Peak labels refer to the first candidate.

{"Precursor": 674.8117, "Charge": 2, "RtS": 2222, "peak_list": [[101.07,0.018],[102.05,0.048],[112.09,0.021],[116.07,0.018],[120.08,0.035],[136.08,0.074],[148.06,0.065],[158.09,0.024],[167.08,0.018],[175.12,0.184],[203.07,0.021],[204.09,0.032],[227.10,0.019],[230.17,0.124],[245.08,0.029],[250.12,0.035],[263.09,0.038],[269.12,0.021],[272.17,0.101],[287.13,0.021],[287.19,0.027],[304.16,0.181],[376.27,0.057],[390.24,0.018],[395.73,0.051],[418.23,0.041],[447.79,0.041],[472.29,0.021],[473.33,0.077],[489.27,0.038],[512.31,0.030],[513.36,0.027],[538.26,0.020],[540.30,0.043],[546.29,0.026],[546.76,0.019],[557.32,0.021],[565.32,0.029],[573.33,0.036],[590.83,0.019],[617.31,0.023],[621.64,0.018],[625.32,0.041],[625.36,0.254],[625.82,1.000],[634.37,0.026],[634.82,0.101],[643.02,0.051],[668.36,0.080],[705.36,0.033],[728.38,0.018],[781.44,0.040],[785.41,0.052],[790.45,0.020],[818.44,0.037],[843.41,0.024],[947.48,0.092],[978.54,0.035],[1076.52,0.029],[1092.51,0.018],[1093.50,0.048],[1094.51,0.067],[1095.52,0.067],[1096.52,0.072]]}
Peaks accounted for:
m/z 175.12: y1
m/z 304.16: y2
m/z 546.29: y4
m/z 287.19: b1
m/z 418.23: b2
m/z 489.27: b3
m/z 158.09: y1-NH3
m/z 287.13: y2-NH3
m/z 705.36: b5-H3PO4
m/z 818.44: b6-H3PO4
m/z 947.48: b7-H3PO4
m/z 1076.52: b8-H3PO4
m/z 390.24: a2
m/z 625.82: parent-H3PO4++
m/z 102.05: immonium E
m/z 112.09: immonium R-NH3
m/z 120.08: immonium F
m/z 230.17: cleaved tag
Best hit: [TMT6plex]-GMAFS[Phospho]LEER - confident, 99%
Molecular formula: C52[13C]4H91N13[15N]O20PS | Precursor error: -0.6 ppm | Share of listed intensity explained: 49% | Cleavages seen: 6 of 8 | Protein: Malic enzyme (me1, A7MC82) | Residues: 30-38 | Protein's organism: Danio rerio | Neutral mass: 1347.609 Da | Residues the ladder does not order: F4-S5, L6-E7

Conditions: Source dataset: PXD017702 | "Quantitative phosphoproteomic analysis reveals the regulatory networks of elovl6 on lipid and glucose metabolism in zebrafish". The sample under study is from Danio rerio. The sample: material: liver; extract: IMAC phosphopeptide enrichment; tmt mix: wild type and elovl6 knockout livers. The proteins underwent trypsin digestion. MS instrument: Q Exactive Plus | fragmentation: HCD.